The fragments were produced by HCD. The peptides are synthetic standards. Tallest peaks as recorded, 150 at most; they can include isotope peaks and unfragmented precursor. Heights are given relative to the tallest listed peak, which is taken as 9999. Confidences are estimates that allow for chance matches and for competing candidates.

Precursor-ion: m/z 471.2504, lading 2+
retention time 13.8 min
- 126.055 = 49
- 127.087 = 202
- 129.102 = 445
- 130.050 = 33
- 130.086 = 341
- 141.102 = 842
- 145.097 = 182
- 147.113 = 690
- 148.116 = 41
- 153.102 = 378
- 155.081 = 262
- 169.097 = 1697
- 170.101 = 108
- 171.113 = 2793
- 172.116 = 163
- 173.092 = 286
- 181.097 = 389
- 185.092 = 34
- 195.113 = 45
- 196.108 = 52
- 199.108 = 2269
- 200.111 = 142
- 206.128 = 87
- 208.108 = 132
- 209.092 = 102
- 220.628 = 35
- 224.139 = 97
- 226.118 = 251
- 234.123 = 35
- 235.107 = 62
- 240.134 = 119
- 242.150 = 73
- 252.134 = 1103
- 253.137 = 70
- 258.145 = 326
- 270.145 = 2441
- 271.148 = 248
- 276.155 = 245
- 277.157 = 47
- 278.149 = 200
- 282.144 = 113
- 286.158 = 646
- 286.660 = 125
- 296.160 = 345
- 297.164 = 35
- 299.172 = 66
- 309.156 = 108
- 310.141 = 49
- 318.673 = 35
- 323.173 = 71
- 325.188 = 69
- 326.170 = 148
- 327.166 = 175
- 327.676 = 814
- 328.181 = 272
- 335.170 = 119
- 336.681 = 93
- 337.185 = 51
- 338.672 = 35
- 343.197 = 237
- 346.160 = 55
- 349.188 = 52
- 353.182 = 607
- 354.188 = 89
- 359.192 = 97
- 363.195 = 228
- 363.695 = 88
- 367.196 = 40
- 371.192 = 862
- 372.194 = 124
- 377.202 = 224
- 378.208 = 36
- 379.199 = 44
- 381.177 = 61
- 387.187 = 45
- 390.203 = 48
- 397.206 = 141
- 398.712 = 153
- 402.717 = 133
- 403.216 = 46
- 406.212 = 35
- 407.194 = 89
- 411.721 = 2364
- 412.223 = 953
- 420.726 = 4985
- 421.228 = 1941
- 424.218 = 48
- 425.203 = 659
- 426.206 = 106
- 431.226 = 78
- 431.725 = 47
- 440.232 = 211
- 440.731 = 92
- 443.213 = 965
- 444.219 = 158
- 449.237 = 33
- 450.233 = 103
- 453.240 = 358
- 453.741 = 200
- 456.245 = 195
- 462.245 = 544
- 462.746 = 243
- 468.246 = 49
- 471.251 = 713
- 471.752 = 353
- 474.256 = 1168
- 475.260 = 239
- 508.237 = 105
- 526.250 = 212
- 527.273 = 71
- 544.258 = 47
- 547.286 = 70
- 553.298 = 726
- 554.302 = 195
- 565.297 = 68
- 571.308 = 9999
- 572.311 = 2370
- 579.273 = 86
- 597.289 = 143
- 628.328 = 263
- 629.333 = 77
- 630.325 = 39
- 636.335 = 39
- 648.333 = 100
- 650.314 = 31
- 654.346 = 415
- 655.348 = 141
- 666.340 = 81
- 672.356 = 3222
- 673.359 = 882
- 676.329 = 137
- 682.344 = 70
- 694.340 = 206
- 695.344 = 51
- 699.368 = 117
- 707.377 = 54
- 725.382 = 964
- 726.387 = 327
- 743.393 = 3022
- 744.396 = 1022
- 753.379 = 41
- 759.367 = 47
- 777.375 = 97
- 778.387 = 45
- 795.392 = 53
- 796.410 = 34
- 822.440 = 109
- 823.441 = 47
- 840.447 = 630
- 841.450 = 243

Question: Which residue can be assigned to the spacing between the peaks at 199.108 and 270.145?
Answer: With a residue mass of 71.037, alanine (A) matches the gap of 71.037.

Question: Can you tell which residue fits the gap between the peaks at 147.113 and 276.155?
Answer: The peaks are 129.042 apart, matching glutamate (E) with residue mass 129.043.

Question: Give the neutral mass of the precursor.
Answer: It comes to 940.486 Da, via (m/z − 1.00728) × 2.

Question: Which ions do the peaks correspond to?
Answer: y1 = 147.113, y2 = 276.155, y3 = 377.202, y4 = 474.256, y5 = 571.308, y5^2 = 286.158, y6 = 672.356, y6^2 = 336.681, y7 = 743.393, y8 = 840.447, y8^2 = 420.726, b2 = 199.108, b3 = 270.145, b4 = 371.192, b5 = 468.246, b6 = 565.297, b7 = 666.340, b8 = 795.392, y1-18 = 129.102, y1-17 = 130.086, y2-18 = 258.145, y3-18 = 359.192, y4-18 = 456.245, y5-18 = 553.298, y6-18 = 654.346, y6-18^2 = 327.676, y7-18 = 725.382, y7-18^2 = 363.195, y8-18 = 822.440, y8-18^2 = 411.721, b2-18 = 181.097, b3-18 = 252.134, b4-18 = 353.182, b5-18 = 450.233, b6-18 = 547.286, b7-18 = 648.333, b8-18 = 777.375, a2 = 171.113, a3 = 242.150, a4 = 343.197, p-18^2 = 462.245, p^2 = 471.251, int PA-28 = 141.102, int AT-28 = 145.097, int AT-18 = 155.081, int PA = 169.097, int AT = 173.092, int PP = 195.113, int TPP-18 = 278.149, int TPP = 296.160, int PATP = 367.196, int TPPT = 397.206, int PPTE = 425.203, y1 isotope = 148.116, int PA isotope = 170.101, a2 isotope = 172.116, b2 isotope = 200.111, b3-18 isotope = 253.137, b3 isotope = 271.148, y2 isotope = 277.157, y5^2 isotope = 286.660, int TPP isotope = 297.164, y6-18^2 isotope = 328.181, y6^2 isotope = 337.185, b4-18 isotope = 354.188, y7-18^2 isotope = 363.695, b4 isotope = 372.194, y3 isotope = 378.208, y8-18^2 isotope = 412.223, y8^2 isotope = 421.228, int PPTE isotope = 426.206, p-18^2 isotope = 462.746, p^2 isotope = 471.752, y4 isotope = 475.260, y5-18 isotope = 554.302, y5 isotope = 572.311, y6-18 isotope = 655.348, y6 isotope = 673.359, y7-18 isotope = 726.387, y7 isotope = 744.396, y8-18 isotope = 823.441, y8 isotope = 841.450

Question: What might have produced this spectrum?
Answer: TPATPPTEK (confident)

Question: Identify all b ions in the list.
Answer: b2, b3, b4, b5, b6, b7 and b8.